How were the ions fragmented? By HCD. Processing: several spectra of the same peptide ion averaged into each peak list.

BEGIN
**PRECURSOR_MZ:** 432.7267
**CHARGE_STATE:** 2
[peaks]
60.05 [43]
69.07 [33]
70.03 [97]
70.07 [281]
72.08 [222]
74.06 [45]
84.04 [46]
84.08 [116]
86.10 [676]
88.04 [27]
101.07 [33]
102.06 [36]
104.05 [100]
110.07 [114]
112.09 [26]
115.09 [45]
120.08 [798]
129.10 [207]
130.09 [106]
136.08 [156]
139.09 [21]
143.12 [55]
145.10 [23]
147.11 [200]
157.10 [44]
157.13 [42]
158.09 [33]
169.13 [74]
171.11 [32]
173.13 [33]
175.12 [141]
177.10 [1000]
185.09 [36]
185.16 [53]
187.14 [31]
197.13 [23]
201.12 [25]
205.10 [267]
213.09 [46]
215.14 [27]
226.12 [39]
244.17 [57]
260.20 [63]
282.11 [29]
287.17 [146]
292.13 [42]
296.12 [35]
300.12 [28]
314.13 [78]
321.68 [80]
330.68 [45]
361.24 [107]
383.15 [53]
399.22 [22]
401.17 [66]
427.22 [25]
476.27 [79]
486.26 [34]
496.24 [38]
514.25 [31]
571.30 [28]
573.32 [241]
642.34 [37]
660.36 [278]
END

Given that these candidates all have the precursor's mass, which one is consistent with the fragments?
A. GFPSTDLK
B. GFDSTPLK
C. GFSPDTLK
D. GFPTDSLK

(C)

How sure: 0.99
Marked peaks: [(60.05, "imm. S"), (70.07, "imm. P"), (74.06, "imm. T"), (84.08, "imm. K-NH3"), (86.10, "imm. L/I"), (88.04, "imm. D"), (120.08, "imm. F"), (129.10, "y1-H2O"), (130.09, "y1-NH3"), (147.11, "y1"), (157.10, "internal SP-CO"), (177.10, "a2"), (185.09, "internal SP"), (187.14, "internal TL-CO"), (197.13, "internal TL-H2O"), (205.10, "b2"), (213.09, "internal PD"), (215.14, "internal TL"), (260.20, "y2"), (282.11, "internal SPD-H2O"), (287.17, "y5++"), (292.13, "b3"), (296.12, "internal PDT-H2O"), (300.12, "internal SPD"), (314.13, "internal PDT"), (321.68, "y6-H2O++"), (330.68, "y6++"), (361.24, "y3"), (401.17, "internal SPDT"), (427.22, "internal PDTL"), (476.27, "y4"), (573.32, "y5"), (642.34, "y6-H2O"), (660.36, "y6")]